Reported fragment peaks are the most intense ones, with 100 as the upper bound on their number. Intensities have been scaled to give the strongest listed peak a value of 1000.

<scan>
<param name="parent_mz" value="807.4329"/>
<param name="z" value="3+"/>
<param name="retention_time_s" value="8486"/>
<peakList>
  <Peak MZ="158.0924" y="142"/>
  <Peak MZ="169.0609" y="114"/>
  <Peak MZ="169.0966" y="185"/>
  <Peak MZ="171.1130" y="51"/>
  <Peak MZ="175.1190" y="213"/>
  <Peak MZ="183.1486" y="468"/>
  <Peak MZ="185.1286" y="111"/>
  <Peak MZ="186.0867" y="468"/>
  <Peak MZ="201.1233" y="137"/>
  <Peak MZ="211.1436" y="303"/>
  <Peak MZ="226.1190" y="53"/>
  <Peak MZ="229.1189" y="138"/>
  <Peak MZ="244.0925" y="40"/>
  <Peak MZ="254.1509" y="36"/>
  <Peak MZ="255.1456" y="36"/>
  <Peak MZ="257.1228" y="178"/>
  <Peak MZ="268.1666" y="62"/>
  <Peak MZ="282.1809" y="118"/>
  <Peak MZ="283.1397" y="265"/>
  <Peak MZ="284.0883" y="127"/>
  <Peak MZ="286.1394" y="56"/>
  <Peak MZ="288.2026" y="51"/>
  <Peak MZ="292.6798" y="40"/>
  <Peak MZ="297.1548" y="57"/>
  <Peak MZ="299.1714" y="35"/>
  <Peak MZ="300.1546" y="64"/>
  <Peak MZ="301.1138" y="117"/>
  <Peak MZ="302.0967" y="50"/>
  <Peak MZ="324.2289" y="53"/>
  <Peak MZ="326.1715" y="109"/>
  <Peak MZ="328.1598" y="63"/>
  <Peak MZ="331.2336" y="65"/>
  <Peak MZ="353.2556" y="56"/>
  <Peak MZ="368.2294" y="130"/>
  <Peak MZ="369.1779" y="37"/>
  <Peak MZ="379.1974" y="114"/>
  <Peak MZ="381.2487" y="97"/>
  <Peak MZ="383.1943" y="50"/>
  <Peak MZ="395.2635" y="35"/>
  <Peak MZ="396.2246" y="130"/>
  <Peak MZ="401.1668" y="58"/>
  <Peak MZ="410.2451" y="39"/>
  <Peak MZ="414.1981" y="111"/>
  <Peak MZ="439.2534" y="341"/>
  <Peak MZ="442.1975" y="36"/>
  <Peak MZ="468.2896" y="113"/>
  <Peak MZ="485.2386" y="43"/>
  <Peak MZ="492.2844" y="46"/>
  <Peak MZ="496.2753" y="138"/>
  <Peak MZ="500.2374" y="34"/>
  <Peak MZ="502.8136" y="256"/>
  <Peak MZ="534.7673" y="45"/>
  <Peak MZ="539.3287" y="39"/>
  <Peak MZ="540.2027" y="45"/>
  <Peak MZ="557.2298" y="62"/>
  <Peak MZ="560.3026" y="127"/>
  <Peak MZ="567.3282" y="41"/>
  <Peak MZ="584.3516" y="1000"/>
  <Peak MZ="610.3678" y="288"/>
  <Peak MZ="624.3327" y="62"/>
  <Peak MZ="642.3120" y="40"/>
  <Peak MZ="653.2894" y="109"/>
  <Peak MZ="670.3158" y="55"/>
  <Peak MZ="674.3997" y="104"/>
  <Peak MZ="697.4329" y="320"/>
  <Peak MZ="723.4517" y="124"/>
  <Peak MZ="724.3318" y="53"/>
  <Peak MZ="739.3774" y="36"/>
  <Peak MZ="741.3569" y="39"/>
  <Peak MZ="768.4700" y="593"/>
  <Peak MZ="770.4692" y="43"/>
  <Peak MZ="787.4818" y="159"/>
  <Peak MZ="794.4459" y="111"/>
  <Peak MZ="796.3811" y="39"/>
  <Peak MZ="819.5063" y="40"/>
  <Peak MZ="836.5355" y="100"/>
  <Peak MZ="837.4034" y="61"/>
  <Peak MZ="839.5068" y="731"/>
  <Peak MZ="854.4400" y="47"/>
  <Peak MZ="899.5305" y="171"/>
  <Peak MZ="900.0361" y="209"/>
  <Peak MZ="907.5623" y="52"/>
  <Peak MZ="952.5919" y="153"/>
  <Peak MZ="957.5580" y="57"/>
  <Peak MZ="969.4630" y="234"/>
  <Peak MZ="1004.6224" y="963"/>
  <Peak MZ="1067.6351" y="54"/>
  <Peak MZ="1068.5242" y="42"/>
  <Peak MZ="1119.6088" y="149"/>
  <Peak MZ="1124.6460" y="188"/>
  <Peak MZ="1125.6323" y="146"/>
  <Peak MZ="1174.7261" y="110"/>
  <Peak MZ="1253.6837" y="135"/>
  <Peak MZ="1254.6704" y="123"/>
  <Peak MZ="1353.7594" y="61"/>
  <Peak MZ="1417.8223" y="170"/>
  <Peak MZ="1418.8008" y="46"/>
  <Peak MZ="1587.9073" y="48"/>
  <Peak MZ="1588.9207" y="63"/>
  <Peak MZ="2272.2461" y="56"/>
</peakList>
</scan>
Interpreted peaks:
175.1190: y1
288.2026: y2
584.3516: y5
292.6798: y5 2+
697.4329: y6
768.4700: y7
839.5068: y8
952.5919: y9
1067.6351: y10
1124.6460: y11
1253.6837: y12
186.0867: b2
257.1228: b3
328.1598: b4
442.1975: b5
557.2298: b6
670.3158: b7
741.3569: b8
854.4400: b9
969.4630: b10
1068.5242: b11
567.3282: y5-NH3
468.2896: y9-NH3 2+
169.0609: b2-NH3
540.2027: b6-NH3
653.2894: b7-NH3
724.3318: b8-NH3
837.4034: b9-NH3
158.0924: a2
282.1809: internal ALP
284.0883: internal EGD-H2O
286.1394: internal VEG
297.1548: internal PQA
300.1546: internal DIA
301.1138: internal AND
302.0967: internal EGD
401.1668: internal VEGD
414.1981: internal ANDI
Proposed peptide: NAAANDIALDVVEGDIAALPQALR
Reliability: 99%
Theoretical neutral mass: 2419.2707 Da | Intensity explained: 45% | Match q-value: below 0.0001 | Taxon: Ruegeria pomeroyi | Order not fixed by the main ion series: N1-A2, P20-A22
Likely interfering peptide: ANPILDPLGIDQGLPALIAAHLAK [z=3] - b3 283.1397, y3 331.2336, b4 396.2246, y5 539.3287, y6 610.3678, b6 624.3327, y7 723.4517, y8 836.5355, y10 1004.6224, b11 1119.6088, y12 1174.7261, y14 1417.8223

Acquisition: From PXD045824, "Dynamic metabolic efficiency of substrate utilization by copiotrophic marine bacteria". Species in the dataset: Alteromonas macleodii and Ruegeria pomeroyi DSS-3. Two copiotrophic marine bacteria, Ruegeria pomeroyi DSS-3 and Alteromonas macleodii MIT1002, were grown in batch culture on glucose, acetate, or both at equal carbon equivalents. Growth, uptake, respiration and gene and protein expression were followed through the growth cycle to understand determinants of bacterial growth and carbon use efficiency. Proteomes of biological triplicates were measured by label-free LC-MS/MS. Protein extracts, tryptic digest; trap and C18 Reprosil-Gold nanoLC column, 190 min formic acid/acetonitrile gradient; Orbitrap Fusion, orbitrap MS1 at 240000 resolution, data-dependent ion-trap MS/MS, label-free. Experimental condition: strain: DSS-3; material: cells; medium: acetate. The enzyme used for digestion was trypsin. The instrument in this experiment was Orbitrap Fusion.